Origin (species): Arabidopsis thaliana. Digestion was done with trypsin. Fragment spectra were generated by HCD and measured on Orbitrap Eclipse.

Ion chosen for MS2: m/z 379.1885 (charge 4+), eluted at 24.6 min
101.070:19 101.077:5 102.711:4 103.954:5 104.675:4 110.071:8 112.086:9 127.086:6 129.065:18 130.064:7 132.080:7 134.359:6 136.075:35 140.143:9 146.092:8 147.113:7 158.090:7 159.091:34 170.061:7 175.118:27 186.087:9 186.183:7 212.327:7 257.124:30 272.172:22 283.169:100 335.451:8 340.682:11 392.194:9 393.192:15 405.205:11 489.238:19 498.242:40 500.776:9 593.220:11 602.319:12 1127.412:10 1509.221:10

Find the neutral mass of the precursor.
1512.725 Da, from (m/z − 1.00728) × 4.

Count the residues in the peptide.
Number of residues: 12.

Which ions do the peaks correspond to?
a2 (101.070), H immonium (110.071), R-17 immonium (112.086), b2 (129.065), Y immonium (136.075), y1-17 (158.090), W immonium (159.091), y1 (175.118), GQ internal (186.087), b3 (257.124), y2 (272.172), y4^2+ (283.169), y5^2+ (340.682), y6^2+ (405.205), y7-18^2+ (489.238), y7^2+ (498.242)

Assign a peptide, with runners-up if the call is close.
- AGQYVWEDHRPR (99%)

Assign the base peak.
The signal at m/z 283.169 corresponds to y4^2+, namely the last 4 residues (HRPR), charge 2+.

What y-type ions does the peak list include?
y1, y2, y4, y5, y6 and y7.

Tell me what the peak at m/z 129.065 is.
m/z 129.065, ion b2, the first 2 residues (AG), charge 1+.

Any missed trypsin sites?
None.